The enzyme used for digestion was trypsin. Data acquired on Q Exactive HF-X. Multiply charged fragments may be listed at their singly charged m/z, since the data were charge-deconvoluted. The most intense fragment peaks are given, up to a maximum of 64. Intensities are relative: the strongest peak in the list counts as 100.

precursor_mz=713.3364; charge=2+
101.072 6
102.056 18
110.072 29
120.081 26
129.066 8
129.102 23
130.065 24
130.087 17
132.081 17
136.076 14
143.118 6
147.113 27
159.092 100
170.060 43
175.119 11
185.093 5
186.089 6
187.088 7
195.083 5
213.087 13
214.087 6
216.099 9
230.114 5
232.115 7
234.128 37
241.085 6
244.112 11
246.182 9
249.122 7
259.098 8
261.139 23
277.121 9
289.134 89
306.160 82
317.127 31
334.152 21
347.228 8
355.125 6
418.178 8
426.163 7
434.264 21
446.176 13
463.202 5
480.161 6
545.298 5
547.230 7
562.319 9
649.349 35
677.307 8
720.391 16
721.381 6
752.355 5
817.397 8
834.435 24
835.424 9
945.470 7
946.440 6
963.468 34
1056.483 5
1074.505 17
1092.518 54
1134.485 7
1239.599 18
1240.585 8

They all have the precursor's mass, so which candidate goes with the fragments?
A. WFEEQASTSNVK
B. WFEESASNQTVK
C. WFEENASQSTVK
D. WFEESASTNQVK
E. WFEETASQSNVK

Answer: C, WFEENASQSTVK. The b and y ions that match come to 8 for A, 9 for B, 13 for C, 8 for D and 8 for E.

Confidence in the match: 0.99
Fragment matches:
- Imm-W, 159.092
- a2, 306.160
- y10, 1092.518
- y6, 649.349
- y9, 963.468
- y1, 147.113
- Imm-F, 120.081
- y8, 834.435
- y1-H2O, 129.102
- y4, 434.264
- b2, 334.152
- y11, 1239.599
- Imm-E, 102.056
- y10-H2O, 1074.505
- y1-NH3, 130.087
- y7, 720.391
- y5, 562.319
- y2, 246.182
- SQ internal, 216.099
- FE internal, 277.121
- y8-NH3, 817.397
- y3, 347.228
- y9-H2O, 945.470
- FE-CO internal, 249.122
- NA internal, 186.089
- y9-NH3, 946.440
- Imm-Q, 101.072
- b3, 463.202
- y5-NH3, 545.298